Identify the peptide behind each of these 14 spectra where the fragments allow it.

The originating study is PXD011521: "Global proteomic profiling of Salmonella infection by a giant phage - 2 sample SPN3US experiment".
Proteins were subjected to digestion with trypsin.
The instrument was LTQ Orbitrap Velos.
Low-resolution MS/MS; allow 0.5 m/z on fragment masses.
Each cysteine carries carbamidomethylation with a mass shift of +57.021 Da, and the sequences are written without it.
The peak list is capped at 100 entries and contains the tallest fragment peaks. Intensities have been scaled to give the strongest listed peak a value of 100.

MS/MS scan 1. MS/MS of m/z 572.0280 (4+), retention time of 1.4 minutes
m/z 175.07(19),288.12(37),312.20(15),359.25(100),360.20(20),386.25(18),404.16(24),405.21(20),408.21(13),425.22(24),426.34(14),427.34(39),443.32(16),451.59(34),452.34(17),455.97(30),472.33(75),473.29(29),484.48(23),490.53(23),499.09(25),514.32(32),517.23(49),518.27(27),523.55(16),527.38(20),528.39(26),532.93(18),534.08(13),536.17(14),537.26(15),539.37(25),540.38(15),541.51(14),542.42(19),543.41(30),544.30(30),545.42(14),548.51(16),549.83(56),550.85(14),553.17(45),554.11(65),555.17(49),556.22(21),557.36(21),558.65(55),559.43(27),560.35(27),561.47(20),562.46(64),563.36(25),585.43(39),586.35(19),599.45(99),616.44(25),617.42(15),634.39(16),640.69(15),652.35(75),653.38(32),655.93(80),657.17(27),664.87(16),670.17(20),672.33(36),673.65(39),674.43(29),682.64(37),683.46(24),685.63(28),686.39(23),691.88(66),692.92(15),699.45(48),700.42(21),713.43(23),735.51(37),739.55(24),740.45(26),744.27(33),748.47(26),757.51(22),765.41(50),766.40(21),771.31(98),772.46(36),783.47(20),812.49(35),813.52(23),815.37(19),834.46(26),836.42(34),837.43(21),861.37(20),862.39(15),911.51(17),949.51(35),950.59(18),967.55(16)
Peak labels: b5 (544.30), b5 13C (545.42), b6 (672.33), y13^2 (691.88), b14^2 (735.51), y6 (744.27), y14^2 (757.51), b7 or b15^2 (771.31), y7 (815.37)
Putative peptide: VPYIAQVMNDAPAVASTDYMK via the M+1 peak
Estimated probability: 98%
Next best: -
Intensity explained: 12%

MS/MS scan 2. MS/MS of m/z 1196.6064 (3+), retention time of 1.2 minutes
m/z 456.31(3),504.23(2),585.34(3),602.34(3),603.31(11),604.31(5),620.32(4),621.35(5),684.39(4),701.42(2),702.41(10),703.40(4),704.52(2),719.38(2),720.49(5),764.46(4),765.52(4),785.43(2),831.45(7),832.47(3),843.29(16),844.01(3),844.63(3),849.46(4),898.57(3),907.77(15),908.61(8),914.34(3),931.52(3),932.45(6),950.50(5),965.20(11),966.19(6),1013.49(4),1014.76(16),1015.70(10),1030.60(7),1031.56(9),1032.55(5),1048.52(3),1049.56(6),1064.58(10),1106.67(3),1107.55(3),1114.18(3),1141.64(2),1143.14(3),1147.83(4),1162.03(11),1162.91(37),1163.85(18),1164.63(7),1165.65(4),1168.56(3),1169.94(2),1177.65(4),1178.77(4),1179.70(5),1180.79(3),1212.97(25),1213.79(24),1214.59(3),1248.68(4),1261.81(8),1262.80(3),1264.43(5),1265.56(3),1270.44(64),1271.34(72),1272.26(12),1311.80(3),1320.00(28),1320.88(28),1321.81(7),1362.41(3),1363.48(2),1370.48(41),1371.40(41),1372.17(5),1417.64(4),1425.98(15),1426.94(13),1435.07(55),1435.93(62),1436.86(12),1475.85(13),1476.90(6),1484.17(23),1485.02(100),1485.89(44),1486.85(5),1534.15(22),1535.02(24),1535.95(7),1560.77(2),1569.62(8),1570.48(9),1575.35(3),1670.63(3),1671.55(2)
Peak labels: b5-NH3 (504.23), b6-H2O (602.34), b6-NH3 (603.31), b6-NH3 13C (604.31), b6 (620.32), b7-H2O (701.42), b7-NH3 (702.41), b7-NH3 13C (703.40), b7 (719.38), y7 (765.52), y16^2 (907.77), b9-H2O (931.52), b9-NH3 (932.45), b10-H2O (1030.60), b10-NH3 (1031.56), b10-NH3 13C (1032.55), b10 (1048.52), y19^2 (1064.58), y21^2 (1162.91), y22^2 (1212.97), y23-H2O^2 (1261.81), y23^2 (1270.44), y24^2 (1320.00), y25^2 (1370.48), y26^2 (1435.07), y27-H2O^2 (1475.85), y27^2 (1485.02), y28^2 (1534.15), y29^2 (1569.62)
Putative peptide: FTNSAVVETVDTPVVVDEPRPVENVEQ(deam)PVPAPR
Estimated probability: 45%
Next best: FTNSAVVETVDTPVVVDEPRPVEN(deam)VEQPVPAPR (prob. 35%); FTN(deam)SAVVETVDTPVVVDEPRPVENVEQPVPAPR (prob. 5%)
Too few site-determining ions to place the modification firmly.

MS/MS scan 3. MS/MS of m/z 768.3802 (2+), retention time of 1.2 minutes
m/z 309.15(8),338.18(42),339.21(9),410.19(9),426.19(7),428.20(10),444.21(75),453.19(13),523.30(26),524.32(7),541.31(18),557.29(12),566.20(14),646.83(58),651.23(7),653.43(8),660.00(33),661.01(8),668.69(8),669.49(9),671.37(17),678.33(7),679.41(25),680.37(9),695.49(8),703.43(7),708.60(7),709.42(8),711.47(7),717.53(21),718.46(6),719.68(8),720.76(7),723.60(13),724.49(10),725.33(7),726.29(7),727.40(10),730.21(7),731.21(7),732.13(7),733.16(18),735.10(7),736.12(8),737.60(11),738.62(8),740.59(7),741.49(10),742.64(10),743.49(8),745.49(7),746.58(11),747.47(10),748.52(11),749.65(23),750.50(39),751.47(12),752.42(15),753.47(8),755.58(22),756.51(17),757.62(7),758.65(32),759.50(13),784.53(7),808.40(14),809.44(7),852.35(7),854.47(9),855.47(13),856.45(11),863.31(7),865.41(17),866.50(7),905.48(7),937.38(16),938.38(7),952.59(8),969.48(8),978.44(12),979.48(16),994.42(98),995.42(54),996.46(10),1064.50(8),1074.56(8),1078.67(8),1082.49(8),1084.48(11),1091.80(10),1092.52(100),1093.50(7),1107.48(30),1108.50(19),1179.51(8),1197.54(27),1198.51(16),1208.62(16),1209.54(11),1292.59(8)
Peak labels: b3-H2O (309.15), y2 (338.18), b4-H2O (410.19), b4 (428.20), y3 (453.19), b5-H2O (523.30), b5 (541.31), y4 (566.20), y11-H2O^2 (660.00), y5 (679.41), y5 13C (680.37), y12^2 (717.53), b7 (727.40), parent-H2O^2 (758.65), y6 (808.40), y6 13C (809.44), y7 (937.38), y7 13C (938.38), b9 (969.48), y8 (994.42), y8 13C (995.42), b10-H2O (1064.50), b10 (1082.49), y9 (1107.48), y9 13C (1108.50), b11-H2O (1179.51), b11 (1197.54), b11 13C (1198.51), y10 (1208.62), y10 13C (1209.54)
Putative peptide: TPQTIGEELLDYR via the M+1 peak
Estimated probability: 90%
Next best: -
Intensity explained: 40%

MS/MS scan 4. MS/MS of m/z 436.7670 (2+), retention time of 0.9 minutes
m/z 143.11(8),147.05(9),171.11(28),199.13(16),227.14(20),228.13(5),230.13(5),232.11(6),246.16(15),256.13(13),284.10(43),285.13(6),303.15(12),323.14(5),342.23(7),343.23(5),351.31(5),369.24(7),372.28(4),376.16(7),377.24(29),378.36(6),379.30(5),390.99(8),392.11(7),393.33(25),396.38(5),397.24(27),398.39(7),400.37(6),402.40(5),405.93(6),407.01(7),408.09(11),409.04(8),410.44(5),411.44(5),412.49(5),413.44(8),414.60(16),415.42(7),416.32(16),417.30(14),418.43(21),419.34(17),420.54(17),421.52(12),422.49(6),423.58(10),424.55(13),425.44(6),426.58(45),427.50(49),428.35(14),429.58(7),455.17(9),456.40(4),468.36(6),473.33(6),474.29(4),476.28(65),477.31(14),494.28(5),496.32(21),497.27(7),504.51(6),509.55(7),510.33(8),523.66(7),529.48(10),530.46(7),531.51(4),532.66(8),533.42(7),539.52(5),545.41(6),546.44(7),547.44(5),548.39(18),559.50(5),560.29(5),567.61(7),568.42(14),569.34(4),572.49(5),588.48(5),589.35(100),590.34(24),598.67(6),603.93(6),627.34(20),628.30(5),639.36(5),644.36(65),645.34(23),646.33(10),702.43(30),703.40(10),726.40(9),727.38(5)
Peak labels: a2 (143.11), y1 (147.05), b2 (171.11), y2 (246.16), a3 (256.13), b3 (284.10), y3 (377.24), y3 13C (378.36), b4 (397.24), b4 13C (398.39), parent-H2O^2 (427.50), y4 (476.28), y4 13C (477.31), b5 (496.32), b5 13C (497.27), y5 (589.35), y5 13C (590.34), b6 (627.34), b6 13C (628.30), y6 (702.43), y6 13C (703.40), b7 (726.40), b7 13C (727.38)
Putative peptide: (+26)-SGLLVMVK
Estimated probability: 80%
Next best: -

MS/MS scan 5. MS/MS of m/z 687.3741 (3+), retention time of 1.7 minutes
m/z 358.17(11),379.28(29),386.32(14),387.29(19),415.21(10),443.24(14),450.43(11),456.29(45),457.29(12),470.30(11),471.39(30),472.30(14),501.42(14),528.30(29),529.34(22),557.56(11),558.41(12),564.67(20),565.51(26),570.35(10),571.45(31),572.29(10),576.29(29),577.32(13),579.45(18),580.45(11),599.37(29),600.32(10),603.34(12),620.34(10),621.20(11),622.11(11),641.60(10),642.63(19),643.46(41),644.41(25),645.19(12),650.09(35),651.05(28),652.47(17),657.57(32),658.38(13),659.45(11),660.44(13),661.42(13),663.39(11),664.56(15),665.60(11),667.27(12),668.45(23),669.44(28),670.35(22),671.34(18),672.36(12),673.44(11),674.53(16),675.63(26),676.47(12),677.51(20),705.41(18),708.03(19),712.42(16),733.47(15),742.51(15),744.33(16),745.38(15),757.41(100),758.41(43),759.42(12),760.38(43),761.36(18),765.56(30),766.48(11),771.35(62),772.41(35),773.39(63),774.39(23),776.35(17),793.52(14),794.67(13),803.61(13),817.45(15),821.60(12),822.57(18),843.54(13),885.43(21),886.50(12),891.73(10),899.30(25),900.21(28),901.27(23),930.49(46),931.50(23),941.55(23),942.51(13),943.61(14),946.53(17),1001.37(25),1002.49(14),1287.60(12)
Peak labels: y4 (456.29), y4 13C (457.29), b10^2 (501.42), b12-H2O^2 (571.45), b5 (576.29), b5 13C (577.32), y5 (603.34), y6 (660.44), b7 (760.38), b7 13C (761.36), y7 (773.39), y7 13C (774.39), b8 (817.45), b9 (930.49), b9 13C (931.50), b19^2 (943.61), b13 (1287.60)
Putative peptide: IFSDLLAGLASAQP(ox)GFPLAR
Estimated probability: 65%
Next best: -

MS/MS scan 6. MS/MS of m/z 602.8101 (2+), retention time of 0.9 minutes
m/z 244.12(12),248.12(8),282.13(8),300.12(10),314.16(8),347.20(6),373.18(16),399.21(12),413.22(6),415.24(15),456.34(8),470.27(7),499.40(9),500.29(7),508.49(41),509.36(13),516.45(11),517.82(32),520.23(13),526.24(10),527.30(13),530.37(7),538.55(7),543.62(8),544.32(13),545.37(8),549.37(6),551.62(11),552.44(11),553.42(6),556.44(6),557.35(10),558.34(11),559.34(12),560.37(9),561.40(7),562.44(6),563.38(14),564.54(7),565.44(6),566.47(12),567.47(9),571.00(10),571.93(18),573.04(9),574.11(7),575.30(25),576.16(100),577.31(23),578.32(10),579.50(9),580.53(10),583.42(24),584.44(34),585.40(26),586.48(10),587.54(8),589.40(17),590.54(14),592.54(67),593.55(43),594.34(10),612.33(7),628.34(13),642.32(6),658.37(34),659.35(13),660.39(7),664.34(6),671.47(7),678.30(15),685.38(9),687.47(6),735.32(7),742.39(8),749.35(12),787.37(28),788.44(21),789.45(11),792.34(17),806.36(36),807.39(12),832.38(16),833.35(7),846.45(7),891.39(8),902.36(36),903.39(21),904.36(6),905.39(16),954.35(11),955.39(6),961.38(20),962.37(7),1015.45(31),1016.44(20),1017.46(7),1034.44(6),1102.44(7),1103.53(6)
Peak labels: none made
Putative peptide: unknown

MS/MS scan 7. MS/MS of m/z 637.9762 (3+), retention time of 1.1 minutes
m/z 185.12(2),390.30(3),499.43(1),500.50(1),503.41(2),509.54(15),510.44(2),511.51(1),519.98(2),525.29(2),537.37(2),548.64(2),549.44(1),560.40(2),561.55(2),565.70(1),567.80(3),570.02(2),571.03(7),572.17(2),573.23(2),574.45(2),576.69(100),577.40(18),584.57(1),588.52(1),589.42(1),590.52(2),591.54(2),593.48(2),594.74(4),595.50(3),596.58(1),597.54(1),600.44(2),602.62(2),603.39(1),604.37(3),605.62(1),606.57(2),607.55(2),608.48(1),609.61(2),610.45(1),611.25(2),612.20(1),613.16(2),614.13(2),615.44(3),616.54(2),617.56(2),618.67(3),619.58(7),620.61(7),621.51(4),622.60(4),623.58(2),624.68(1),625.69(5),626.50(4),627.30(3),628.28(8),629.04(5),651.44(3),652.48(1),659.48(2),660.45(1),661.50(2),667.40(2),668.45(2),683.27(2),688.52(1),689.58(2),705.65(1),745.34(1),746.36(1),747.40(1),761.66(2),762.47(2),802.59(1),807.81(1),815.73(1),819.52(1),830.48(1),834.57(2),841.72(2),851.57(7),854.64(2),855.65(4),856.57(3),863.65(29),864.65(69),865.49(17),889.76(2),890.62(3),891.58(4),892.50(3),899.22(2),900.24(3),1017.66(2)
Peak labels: y3 (390.30), y4 (503.41), y10^2 or y14^3 (576.69), y14^2 (864.65)
Putative peptide: IAPYYH(ox)LFGSDELSQR
Estimated probability: 40%
Next best: IAP(ox)YYHLFGSDELSQR (prob. 15%)
Too few site-determining ions to place the modification firmly.

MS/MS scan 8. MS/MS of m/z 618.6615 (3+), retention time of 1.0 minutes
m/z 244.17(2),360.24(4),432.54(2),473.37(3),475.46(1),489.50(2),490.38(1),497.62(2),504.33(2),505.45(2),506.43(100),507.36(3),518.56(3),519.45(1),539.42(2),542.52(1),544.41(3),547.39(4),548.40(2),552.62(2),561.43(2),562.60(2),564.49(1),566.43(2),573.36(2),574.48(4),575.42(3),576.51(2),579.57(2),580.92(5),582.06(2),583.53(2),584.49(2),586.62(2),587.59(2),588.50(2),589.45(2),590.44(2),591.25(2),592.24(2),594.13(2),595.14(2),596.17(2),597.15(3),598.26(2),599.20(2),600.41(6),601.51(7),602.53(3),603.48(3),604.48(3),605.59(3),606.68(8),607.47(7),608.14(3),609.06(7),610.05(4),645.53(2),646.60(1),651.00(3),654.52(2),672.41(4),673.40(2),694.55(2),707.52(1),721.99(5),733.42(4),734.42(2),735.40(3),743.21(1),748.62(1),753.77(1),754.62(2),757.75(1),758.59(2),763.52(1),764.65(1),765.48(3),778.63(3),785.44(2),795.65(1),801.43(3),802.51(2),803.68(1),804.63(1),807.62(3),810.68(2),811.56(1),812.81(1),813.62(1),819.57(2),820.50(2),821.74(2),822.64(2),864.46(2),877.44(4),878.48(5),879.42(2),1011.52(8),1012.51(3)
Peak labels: b9^2 (489.50), y5 (547.39), b11^2 (561.43), y6-H2O (600.41), y14^2 (721.99), y15^2 (778.63), y9 (877.44)
Putative peptide: NPSITTHLLGSN(deam)ASSVVR
Estimated probability: 45%
Next best: -

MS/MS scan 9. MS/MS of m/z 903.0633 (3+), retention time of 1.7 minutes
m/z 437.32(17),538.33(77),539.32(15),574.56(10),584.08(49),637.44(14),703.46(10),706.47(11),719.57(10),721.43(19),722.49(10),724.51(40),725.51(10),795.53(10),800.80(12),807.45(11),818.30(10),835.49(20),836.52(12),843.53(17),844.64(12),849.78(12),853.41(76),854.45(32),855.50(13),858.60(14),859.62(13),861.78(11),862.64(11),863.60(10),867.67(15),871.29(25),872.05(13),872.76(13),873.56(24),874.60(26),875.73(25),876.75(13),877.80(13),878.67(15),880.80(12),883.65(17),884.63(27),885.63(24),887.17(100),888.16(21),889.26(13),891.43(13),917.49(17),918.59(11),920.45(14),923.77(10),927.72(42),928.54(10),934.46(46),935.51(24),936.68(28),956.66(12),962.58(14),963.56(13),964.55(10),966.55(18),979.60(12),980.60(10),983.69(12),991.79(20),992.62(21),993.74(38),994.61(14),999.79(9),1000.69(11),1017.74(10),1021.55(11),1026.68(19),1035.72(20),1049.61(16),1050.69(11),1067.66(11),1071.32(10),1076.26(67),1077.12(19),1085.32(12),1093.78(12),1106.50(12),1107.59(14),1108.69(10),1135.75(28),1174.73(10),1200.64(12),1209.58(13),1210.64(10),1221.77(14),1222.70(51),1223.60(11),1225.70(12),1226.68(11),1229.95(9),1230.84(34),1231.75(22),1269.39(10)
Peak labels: y3 (437.32), y4 (538.33), y4 13C (539.32), y5 (637.44), y12^2 (719.57), b6 (721.43), b6 13C (722.49), y6 (724.51), y6 13C (725.51), b14^2 (807.45), y7 (853.41), y7 13C (854.45), y14^2 (858.60), y15^2 (887.17), b8-H2O (917.49), b8-H2O 13C (918.59), b16^2 or y16-H2O^2 (927.72), y16^2 (936.68), y8 (966.55), b17^2 or b9 (992.62), y17^2 (993.74), b10 (1107.59), b10 13C (1108.69), y10 or b21^2 (1209.58)
Putative peptide: FEDESLN(deam)VGDYVEDQIESVTFDR
Estimated probability: 45%
Next best: FEDESLNVGDYVEDQ(deam)IESVTFDR (prob. 40%)
Too few site-determining ions to place the modification firmly.

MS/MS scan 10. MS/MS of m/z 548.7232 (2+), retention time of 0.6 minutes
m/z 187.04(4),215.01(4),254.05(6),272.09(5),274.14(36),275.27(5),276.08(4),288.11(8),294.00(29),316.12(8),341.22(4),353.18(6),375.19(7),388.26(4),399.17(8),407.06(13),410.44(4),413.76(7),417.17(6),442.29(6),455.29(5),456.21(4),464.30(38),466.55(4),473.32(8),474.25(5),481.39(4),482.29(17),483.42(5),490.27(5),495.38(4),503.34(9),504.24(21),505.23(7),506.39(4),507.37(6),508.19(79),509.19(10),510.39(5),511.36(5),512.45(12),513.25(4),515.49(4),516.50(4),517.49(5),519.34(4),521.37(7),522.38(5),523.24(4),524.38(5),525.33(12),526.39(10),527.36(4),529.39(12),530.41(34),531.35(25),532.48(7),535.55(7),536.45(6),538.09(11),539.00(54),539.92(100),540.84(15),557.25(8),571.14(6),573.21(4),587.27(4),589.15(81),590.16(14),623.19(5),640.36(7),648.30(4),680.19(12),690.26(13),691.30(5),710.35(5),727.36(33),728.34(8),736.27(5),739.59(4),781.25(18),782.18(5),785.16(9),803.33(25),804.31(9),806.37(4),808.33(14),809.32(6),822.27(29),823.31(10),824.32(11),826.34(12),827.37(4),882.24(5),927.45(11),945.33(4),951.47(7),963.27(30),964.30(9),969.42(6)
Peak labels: a2 (187.04), b2 (215.01), a3 (288.11), y2 (294.00), b3 (316.12), b4-H2O (399.17), y3 (407.06), b4 (417.17), y4 (508.19), y4 13C (509.19), parent-H2O^2 (539.92), b6-H2O (571.14), b6 (589.15), b6 13C (590.16), y5 (623.19), y6 (680.19), b7 (690.26), b7 13C (691.30), y7 (781.25), y7 13C (782.18), b8 (803.33), b8 13C (804.31), y8 (882.24), b9-H2O (945.33), b9 (963.27), b9 13C (964.30)
Putative peptide: DVTTGDTLCD
Estimated probability: 50%
Next best: DVTTGDTICD (prob. 50%)
Leucine and isoleucine cannot be told apart here.

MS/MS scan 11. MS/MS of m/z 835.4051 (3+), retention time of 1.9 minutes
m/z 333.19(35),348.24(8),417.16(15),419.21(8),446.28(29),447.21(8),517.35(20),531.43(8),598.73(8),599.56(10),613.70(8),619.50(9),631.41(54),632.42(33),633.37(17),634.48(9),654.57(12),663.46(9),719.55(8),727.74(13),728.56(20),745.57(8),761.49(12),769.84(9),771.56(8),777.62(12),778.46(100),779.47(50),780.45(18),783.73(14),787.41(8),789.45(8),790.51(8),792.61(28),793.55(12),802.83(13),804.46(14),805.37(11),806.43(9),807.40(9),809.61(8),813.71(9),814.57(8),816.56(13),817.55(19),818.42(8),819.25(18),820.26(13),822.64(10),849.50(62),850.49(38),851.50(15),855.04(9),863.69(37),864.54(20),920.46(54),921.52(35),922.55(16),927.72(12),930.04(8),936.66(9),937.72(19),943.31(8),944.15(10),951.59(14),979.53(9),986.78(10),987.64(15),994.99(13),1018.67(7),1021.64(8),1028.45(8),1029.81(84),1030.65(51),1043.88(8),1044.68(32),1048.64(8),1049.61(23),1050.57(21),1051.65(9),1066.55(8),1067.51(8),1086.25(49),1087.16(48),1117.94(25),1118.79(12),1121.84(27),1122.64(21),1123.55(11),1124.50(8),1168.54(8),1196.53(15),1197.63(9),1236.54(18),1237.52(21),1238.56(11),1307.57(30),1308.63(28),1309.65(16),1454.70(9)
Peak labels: y3 (333.19), y4 (446.28), y4 13C (447.21), y5 (517.35), b5 (531.43), y6 (631.41), b13^2 (654.57), y14^2 (719.55), y7 (778.46), y7 13C (779.47), b8-NH3 (787.41), b15^2 (792.61), b8 (804.46), y8 (849.50), b17^2 (863.69), y9 (920.46), y9 13C (921.52), b9 (951.59), b20^2 (1029.81), b10-H2O (1048.64), y10 (1049.61), b10 (1066.55), b21^2 (1086.25), b22^2 (1121.84), y11 (1196.53), y11 13C (1197.63), b12 (1236.54), b13 (1307.57), b13 13C (1308.63), b14 (1454.70)
Putative peptide: GVLFNSGEFDGLAFEAAFNAIADK via the M+1 peak
Estimated probability: 85%
Next best: -
Intensity explained: 48%

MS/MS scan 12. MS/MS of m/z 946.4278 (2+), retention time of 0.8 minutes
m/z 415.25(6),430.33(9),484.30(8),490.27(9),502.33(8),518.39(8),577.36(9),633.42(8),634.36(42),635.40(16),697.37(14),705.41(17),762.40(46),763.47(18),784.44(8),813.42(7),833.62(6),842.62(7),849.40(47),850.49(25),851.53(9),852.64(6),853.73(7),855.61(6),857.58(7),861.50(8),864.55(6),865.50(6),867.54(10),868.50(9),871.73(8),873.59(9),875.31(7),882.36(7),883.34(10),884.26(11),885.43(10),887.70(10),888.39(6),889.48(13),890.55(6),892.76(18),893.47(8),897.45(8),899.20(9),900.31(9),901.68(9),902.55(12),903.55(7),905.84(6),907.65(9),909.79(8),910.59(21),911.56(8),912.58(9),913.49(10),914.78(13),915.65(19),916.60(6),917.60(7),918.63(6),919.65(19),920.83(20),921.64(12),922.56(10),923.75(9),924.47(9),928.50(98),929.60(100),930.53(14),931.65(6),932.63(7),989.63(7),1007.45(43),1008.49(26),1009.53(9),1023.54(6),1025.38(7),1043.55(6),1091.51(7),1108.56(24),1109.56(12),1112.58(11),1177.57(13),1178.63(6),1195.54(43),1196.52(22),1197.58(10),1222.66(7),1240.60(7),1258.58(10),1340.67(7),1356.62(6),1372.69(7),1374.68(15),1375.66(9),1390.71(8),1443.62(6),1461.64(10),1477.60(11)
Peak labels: none made
Putative peptide: no confident match

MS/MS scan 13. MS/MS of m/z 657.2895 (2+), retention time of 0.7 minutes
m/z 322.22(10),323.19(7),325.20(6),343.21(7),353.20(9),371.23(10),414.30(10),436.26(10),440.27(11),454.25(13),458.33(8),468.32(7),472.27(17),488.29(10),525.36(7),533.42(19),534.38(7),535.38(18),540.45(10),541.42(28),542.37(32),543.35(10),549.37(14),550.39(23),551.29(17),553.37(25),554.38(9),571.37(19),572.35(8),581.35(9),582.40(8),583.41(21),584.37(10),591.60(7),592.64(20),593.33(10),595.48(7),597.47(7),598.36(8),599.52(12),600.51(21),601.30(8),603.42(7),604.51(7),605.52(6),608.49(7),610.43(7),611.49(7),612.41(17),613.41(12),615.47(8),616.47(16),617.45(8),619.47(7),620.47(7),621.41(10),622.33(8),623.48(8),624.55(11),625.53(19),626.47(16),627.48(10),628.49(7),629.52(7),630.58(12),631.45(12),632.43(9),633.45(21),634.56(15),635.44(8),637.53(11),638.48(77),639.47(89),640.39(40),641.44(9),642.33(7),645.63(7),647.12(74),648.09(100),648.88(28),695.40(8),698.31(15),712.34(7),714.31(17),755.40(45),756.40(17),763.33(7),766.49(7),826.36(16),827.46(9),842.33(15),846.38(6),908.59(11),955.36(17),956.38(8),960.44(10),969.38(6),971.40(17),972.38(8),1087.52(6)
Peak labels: y2 (322.22), b3-H2O (325.20), b3 (343.21), y3 (436.26), b4-H2O (454.25), b4 (472.27), y8^2 (550.39), parent-H2O^2 (648.09), y5 (714.31), b6 (763.33), y6 (842.33), y7 (971.40), y7 13C (972.38)
Putative peptide: LTQEQM(diox)DNFR
Estimated probability: 90%
Next best: -
Error: -5.6 ppm; Intensity explained: 17%

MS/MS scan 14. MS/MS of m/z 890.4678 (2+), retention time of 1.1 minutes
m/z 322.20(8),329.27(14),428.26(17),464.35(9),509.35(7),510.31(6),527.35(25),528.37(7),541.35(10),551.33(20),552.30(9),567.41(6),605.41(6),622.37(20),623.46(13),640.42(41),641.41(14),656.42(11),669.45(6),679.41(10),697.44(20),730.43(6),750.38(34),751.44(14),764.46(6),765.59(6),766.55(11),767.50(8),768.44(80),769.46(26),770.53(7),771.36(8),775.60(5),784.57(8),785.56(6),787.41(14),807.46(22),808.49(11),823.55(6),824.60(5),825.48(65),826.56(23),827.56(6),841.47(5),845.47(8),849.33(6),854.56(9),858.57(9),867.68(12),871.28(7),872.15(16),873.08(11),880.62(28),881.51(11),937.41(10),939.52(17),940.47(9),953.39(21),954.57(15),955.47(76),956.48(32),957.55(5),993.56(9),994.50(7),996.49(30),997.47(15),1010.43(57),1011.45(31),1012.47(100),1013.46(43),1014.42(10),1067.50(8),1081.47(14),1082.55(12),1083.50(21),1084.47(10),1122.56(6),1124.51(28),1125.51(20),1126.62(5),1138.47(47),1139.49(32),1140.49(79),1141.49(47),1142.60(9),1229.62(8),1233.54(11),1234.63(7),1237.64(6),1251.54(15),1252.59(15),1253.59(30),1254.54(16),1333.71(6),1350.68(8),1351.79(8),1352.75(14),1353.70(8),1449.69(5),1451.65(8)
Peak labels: none made
Putative peptide: none found